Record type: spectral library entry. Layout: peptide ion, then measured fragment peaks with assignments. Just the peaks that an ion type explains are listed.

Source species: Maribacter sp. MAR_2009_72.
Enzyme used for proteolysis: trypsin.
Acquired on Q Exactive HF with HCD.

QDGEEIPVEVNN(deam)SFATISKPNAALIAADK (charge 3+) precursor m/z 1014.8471
- 215.139(12) "int TI"
- 244.093(7) "b2"
- 298.104(11) "int GEE-18"
- 316.115(11) "int GEE"
- 326.172(16) "int PVE"
- 333.178(8) "y3"
- 404.215(16) "y4"
- 412.146(8) "b4-18"
- 413.130(19) "b4-17"
- 430.157(7) "b4"
- 431.141(14) "int DGEE"
- 539.284(7) "int PVEVN"
- 541.190(12) "b5-18"
- 542.174(25) "b5-17"
- 559.198(22) "b5"
- 672.282(19) "b6"
- 859.474(13) "y17(2+)"
- 916.992(10) "y18(2+)"
- 974.006(11) "y19(2+)"
- 983.552(37) "y10"
- 1008.841(7) "precursor-18(3+)"
- 1023.553(13) "y20(2+)"
- 1088.067(11) "y21(2+)"
- 1096.519(5) "b10"
- 1111.651(6) "y11"
- 1137.604(6) "y22(2+)"
- 1177.120(9) "y23-18(2+)"
- 1177.618(17) "y23-17(2+)"
- 1186.135(100) "y23(2+)"
- 1198.688(18) "y12"
- 1242.670(6) "y24(2+)"
- 1243.166(13) "y24(2+) M+1"
- 1311.766(8) "y13"
- 1412.825(9) "y14"
- 1483.847(6) "y15"
- 1630.930(6) "y16"
- 1717.948(15) "y17"
- 1832.974(5) "y18"
- 1947.024(6) "y19"
Confidence: 98%

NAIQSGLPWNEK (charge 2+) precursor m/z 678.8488
- 101.071(14) "Q immonium"
- 129.102(30) "y1-18"
- 147.112(11) "y1"
- 158.092(49) "a2"
- 186.087(73) "b2"
- 216.097(6) "int QS"
- 242.149(19) "int IQ"
- 258.145(8) "y2-18"
- 281.161(7) "b3-18"
- 282.143(13) "b3-17"
- 299.171(64) "b3"
- 313.186(7) "int AIQ"
- 390.198(19) "y3"
- 398.184(7) "int PWN"
- 520.762(6) "y9-18(2+)"
- 521.266(7) "y9-18(2+) M+1"
- 655.319(8) "y5-18"
- 656.299(11) "y5-17"
- 673.328(100) "y5"
- 786.412(7) "y6"
- 843.438(20) "y7"
- 930.465(49) "y8"
- 967.488(7) "b9"
- 1040.512(11) "y9-18"
- 1041.497(33) "y9-17"
- 1058.525(22) "y9"
Confidence: 99%

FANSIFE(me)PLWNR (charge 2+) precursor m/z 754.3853
- 120.081(96) "F immonium"
- 159.092(16) "W immonium"
- 173.129(12) "int SI-28"
- 175.119(24) "y1"
- 183.150(10) "int PL-28"
- 191.118(13) "a2"
- 201.123(15) "int SI"
- 202.083(8) "int NS"
- 211.145(10) "int PL"
- 219.113(20) "b2"
- 289.161(7) "y2"
- 297.156(7) "int NSI-18"
- 315.166(7) "int NSI"
- 333.157(8) "b3"
- 402.177(14) "b4-18"
- 420.190(8) "b4"
- 475.243(7) "y3"
- 488.251(9) "y7(2+)"
- 515.260(6) "b5-18"
- 685.381(43) "y5"
- 828.436(21) "y6"
- 958.479(6) "y7-17"
- 975.504(100) "y7"
- 1088.588(15) "y8"
- 1175.622(12) "y9"
- 1289.660(8) "y10"
Confidence: 90%

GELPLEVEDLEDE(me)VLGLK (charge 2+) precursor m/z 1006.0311
- 147.113(17) "y1"
- 159.077(11) "a2"
- 183.149(77) "int LP-28"
- 187.072(34) "b2"
- 211.144(71) "int LP"
- 243.135(13) "int EL"
- 260.197(8) "y2"
- 300.156(22) "b3"
- 317.219(48) "y3"
- 340.187(100) "int ELP"
- 397.210(22) "b4"
- 430.303(49) "y4"
- 439.256(38) "int PLEV"
- 453.273(11) "int ELPL"
- 529.371(16) "y5"
- 568.300(18) "int PLEVE"
- 611.342(9) "a6"
- 639.335(17) "b6"
- 672.431(27) "y6"
- 683.324(20) "int PLEVED"
- 710.413(7) "a7"
- 738.403(11) "b7"
- 787.458(28) "y7"
- 847.448(9) "y15-18(2+)"
- 856.454(43) "y15(2+)"
- 912.996(8) "y16(2+)"
- 916.500(41) "y8"
- 1029.584(37) "y9"
- 1144.611(55) "y10"
- 1255.646(14) "y11-18"
- 1273.655(95) "y11"
- 1372.723(85) "y12"
- 1483.757(13) "y13-18"
- 1501.767(56) "y13"
- 1614.850(16) "y14"
- 1711.904(29) "y15"
Confidence: 90%